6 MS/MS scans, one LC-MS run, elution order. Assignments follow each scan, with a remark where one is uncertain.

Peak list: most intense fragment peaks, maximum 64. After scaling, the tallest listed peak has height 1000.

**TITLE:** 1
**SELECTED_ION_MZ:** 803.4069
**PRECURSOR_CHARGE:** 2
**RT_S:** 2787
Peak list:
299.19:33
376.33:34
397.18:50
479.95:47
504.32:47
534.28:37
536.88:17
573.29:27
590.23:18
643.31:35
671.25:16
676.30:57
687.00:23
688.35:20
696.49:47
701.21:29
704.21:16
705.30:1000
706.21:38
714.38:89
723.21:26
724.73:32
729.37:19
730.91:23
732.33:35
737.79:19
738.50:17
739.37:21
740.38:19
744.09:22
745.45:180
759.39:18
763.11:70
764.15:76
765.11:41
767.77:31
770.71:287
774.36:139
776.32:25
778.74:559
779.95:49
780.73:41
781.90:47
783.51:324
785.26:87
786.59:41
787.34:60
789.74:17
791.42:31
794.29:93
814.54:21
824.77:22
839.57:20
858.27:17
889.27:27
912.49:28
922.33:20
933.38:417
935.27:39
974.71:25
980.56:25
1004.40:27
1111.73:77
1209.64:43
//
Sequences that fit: {"[TMT6plex]-S[Phospho]PSLLQS[Phospho]GAK[TMT6plex]": 0.85}
PTMs: a TMT 6/10/11-plex tag on the N-terminus, phosphorylation on S1, phosphorylation on S7 and a TMT 6/10/11-plex tag on K10
Backbone bonds with an ion: 5 of 9
Fragment assignments: 376.33 = y(1); 397.18 = b(1); 504.32 = y(3); 573.29 = y(4)-H3PO4; 671.25 = y(4); 676.30 = b(4)-H2O; 794.29 = p-H2O++; 814.54 = y(6)-H3PO4; 912.49 = y(6); 1004.40 = b(7)-H3PO4; 1111.73 = y(9)-H3PO4; 1209.64 = y(9)

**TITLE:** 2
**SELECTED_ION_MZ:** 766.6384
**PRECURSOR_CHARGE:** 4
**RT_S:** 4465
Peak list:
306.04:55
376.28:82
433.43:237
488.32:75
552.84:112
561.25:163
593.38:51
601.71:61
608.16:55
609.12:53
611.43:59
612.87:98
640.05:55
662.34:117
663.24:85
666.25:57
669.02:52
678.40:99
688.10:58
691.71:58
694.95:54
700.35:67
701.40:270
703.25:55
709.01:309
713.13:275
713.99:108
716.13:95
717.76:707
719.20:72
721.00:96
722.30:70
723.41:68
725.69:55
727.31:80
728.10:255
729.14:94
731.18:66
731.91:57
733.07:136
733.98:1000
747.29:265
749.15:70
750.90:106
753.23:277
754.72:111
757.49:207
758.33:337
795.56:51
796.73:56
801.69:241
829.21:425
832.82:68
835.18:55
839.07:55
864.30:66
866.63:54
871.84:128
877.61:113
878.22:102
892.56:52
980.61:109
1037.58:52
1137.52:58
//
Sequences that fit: {"[TMT6plex]-RSS[Phospho]S[Phospho]PAELDLK[TMT6plex]DDLQQTQGK[TMT6plex]": 0.70, "[TMT6plex]-RS[Phospho]SS[Phospho]PAELDLK[TMT6plex]DDLQQTQGK[TMT6plex]": 0.20, "[TMT6plex]-RS[Phospho]S[Phospho]SPAELDLK[TMT6plex]DDLQQTQGK[TMT6plex]": 0.05}
Fragment assignments (first sequence): 376.28 = y(1); 433.43 = y(2); 488.32 = b(6)++; 552.84 = b(7)++; 561.25 = y(3); 662.34 = y(4); 678.40 = b(13)+++; 716.13 = b(14)+++; 721.00 = y(15)+++; 801.69 = b(16)+++ or y(10)-NH3++; 866.63 = y(11)++; 980.61 = y(13)++; 1137.52 = b(15)++

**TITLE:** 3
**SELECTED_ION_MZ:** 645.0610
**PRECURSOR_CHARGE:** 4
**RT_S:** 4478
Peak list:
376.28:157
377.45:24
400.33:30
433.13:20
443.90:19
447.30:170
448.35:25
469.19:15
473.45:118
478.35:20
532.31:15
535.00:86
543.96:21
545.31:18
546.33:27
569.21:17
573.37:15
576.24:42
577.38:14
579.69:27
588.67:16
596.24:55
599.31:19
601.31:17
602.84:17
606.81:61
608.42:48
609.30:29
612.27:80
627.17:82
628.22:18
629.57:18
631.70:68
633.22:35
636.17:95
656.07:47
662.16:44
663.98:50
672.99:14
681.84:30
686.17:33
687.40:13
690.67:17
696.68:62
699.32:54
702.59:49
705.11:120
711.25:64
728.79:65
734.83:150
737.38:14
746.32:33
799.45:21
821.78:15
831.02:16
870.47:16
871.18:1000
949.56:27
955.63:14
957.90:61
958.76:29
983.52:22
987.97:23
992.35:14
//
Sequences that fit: {"[TMT6plex]-ASQGLLSSIENSES[Phospho]DSSEAK[TMT6plex]": 0.30, "[TMT6plex]-ASQGLLSSIENSESDS[Phospho]SEAK[TMT6plex]": 0.15, "[TMT6plex]-ASQGLLSSIENS[Phospho]ESDSSEAK[TMT6plex]": 0.15, "[TMT6plex]-ASQGLLSS[Phospho]IENSESDSSEAK[TMT6plex]": 0.10}
Fragment assignments (first sequence): 376.28 = y(1); 377.45 = y(1) isotope; 447.30 = y(2); 448.35 = y(2) isotope; 608.42 = b(10)++; 681.84 = y(10)++; 746.32 = y(11)++; 799.45 = b(6)

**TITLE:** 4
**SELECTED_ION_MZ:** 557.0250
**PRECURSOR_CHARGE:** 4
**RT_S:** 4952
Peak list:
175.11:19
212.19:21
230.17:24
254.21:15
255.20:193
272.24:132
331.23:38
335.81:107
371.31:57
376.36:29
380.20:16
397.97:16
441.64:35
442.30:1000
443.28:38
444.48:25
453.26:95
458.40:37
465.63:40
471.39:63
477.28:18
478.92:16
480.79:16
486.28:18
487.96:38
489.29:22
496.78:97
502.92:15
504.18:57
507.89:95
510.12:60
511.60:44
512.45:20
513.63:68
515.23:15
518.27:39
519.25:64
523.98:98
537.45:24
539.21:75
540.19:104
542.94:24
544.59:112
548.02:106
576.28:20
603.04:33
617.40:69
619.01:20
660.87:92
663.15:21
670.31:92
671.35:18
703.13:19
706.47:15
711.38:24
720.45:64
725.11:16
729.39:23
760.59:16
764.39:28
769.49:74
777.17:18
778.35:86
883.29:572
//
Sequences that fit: {"[TMT6plex]-AGMSSNQSISS[Phospho]PVLDAVPR": 0.50, "[TMT6plex]-AGMSSNQSIS[Phospho]SPVLDAVPR": 0.45}
Fragment assignments (first sequence): 255.20 = y(2)-NH3; 272.24 = y(2); 335.81 = y(6)++; 371.31 = y(3); 442.30 = y(4); 443.28 = y(4) isotope; 453.26 = b(7)++; 489.29 = b(3); 496.78 = b(8)++; 544.59 = b(9)-H2O++; 576.28 = b(4); 617.40 = y(11)++; 660.87 = y(12)++; 670.31 = y(6); 671.35 = y(6) isotope; 769.49 = y(7); 778.35 = b(13)++; 883.29 = b(15)-H2O++

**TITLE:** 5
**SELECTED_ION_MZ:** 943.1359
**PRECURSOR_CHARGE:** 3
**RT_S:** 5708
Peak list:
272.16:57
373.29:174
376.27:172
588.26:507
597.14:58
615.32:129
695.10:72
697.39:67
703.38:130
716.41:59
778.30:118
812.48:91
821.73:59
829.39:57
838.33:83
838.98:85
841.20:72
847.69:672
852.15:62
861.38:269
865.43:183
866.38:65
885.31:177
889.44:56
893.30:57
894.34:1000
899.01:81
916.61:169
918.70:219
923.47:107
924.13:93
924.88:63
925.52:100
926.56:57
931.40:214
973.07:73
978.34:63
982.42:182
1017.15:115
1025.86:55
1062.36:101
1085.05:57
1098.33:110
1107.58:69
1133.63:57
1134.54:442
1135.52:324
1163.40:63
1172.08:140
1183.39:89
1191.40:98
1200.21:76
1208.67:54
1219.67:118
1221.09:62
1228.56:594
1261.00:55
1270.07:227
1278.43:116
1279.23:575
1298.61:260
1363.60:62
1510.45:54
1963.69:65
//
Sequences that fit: {"[TMT6plex]-ALLST[Phospho]PNGAPEGTTTEISYEITPR": 0.50, "[TMT6plex]-ALLS[Phospho]TPNGAPEGTTTEISYEITPR": 0.30, "[TMT6plex]-ALLSTPNGAPEGT[Phospho]TTEISYEITPR": 0.05, "[TMT6plex]-ALLSTPNGAPEGTT[Phospho]TEISYEITPR": 0.05}
Fragment assignments (first sequence): 272.16 = y(2); 373.29 = y(3); 615.32 = y(5); 697.39 = b(5)-H3PO4; 778.30 = y(6); 838.33 = y(15)-H2O++; 847.69 = y(15)++; 861.38 = b(15)++; 865.43 = y(7); 866.38 = y(7) isotope; 916.61 = b(16)-H2O++; 925.52 = b(16)++; 973.07 = b(17)-H2O++; 982.42 = b(17)++; 1017.15 = y(19)++; 1133.63 = b(10)-H3PO4; 1134.54 = b(9); 1135.52 = b(9) isotope; 1208.67 = y(10); 1228.56 = b(21)++; 1270.07 = b(22)-H2O++ or b(22)-NH3++; 1278.43 = b(23)-H3PO4++ or b(22)++

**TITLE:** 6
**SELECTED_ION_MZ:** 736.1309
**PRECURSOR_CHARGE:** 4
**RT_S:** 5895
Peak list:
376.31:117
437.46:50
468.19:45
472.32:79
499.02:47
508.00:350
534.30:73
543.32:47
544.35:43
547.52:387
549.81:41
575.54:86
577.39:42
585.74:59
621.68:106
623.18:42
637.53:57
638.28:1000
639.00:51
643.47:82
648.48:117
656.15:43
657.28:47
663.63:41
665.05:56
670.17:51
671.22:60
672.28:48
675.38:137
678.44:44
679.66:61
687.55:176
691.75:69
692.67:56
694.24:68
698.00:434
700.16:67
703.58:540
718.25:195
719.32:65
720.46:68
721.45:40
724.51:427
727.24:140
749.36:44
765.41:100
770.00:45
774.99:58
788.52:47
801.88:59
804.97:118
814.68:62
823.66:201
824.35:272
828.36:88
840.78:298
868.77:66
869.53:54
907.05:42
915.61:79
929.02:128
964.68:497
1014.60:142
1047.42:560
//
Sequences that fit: {"[TMT6plex]-SSVK[TMT6plex]T[Phospho]PES[Phospho]IVPIAPELQPSTSR": 0.50, "[TMT6plex]-SS[Phospho]VK[TMT6plex]TPES[Phospho]IVPIAPELQPSTSR": 0.20, "[TMT6plex]-S[Phospho]SVK[TMT6plex]TPES[Phospho]IVPIAPELQPSTSR": 0.10, "[TMT6plex]-SS[Phospho]VK[TMT6plex]T[Phospho]PESIVPIAPELQPSTSR": 0.05}
Fragment assignments (first sequence): 376.31 = a(2); 472.32 = b(5)-H3PO4++; 508.00 = y(9)++; 547.52 = y(5); 648.48 = y(12)++; 675.38 = y(6); 698.00 = y(13)++; 718.25 = b(8)++; 788.52 = y(7); 823.66 = b(11)-H3PO4++; 824.35 = b(10)++; 915.61 = b(13)-H3PO4++; 929.02 = b(12)++; 964.68 = b(13)++; 1014.60 = y(9)

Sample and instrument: Species sampled: Homo sapiens. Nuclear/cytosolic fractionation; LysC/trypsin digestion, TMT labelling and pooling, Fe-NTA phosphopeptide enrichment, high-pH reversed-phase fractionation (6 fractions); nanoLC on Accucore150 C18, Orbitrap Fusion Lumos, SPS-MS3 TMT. Cleaved with trypsin. Note that the data were acquired on Orbitrap Fusion Lumos with CID fragmentation. Fragments were measured at unit resolution, so match them within 0.5 m/z.